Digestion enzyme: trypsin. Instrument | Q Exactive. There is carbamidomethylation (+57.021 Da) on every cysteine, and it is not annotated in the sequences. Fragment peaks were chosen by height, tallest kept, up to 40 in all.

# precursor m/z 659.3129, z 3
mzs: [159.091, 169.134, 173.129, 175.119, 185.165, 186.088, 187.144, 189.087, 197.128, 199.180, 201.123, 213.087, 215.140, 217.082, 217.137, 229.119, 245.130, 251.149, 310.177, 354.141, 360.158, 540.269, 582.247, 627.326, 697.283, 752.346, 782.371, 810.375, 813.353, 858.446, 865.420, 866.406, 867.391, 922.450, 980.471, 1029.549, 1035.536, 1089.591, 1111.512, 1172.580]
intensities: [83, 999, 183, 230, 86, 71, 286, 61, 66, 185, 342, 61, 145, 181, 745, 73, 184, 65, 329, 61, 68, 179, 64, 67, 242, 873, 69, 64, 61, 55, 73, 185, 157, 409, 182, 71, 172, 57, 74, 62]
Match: LMDIDSEHLGIPDTEYK (prob. 99%)
PTMs: none; Chemical formula: C86H134N20O31S; Monoisotopic mass: 1974.9245 Da; Precursor error: -3.8 ppm; Explained intensity: 55%; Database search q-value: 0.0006; Measured neutral mass: 1974.917 Da
Peak identities: 189.087 (internal SE-CO), 201.123 (internal DI-CO), 213.087 (internal PD), 217.082 (internal SE), 217.137 (a(2)), 229.119 (internal DI), 245.130 (b(2)), 251.149 (internal HL), 310.177 (y(2)), 354.141 (internal SEH), 360.158 (b(3)), 540.269 (y(4)), 752.346 (y(6)), 865.420 (y(7)), 866.406 (y(15)++), 922.450 (y(8)), 1035.536 (y(9)), 1111.512 (b(10)), 1172.580 (y(10))